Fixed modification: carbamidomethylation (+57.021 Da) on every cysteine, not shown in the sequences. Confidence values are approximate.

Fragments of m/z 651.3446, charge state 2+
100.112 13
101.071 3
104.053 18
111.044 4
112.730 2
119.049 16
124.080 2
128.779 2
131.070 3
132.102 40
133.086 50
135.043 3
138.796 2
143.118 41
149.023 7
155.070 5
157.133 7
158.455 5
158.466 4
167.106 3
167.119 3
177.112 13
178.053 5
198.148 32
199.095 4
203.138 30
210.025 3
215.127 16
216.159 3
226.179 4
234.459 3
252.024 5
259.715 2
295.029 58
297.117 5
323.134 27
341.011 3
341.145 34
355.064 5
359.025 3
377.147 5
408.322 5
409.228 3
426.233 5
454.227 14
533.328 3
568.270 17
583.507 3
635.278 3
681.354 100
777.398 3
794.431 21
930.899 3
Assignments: y(1) = 132.102, y(2) = 203.138, b(3) = 341.145, b(4) = 454.227, b(5) = 568.270, b(6) = 681.354, b(7) = 794.431, b(3)-H2O = 323.134, a(4) = 426.233, internal-SSMA = 377.147, imm(Q) = 101.071, imm(M) = 104.053
Leading candidate: (-17.03)-QTQINLLSSMAI
Assignment confidence: 0.99
Next best: none
Chemical formula: C56H96N14O19S
Precursor mass error: +3.8 ppm
Backbone bonds with an ion: 7 of 11
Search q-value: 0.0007
Precursor neutral mass: 1300.675 Da
Order not fixed by the main ion series: Q1-Q3, S8-M10

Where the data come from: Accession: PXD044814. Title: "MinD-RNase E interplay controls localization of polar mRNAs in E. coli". The sample derives from Escherichia coli. The sample: strain: chi1488 (minicell-producing); material: minicells (cell poles); extract: anti-GFP pull-down of MS2-GFP-bound RNA, on-bead tryptic digest. Digestion was done with trypsin. These spectra were measured on Q Exactive Plus. These are deconvoluted peaks, so an ion of higher charge, the precursor included, can appear at its 1+ m/z.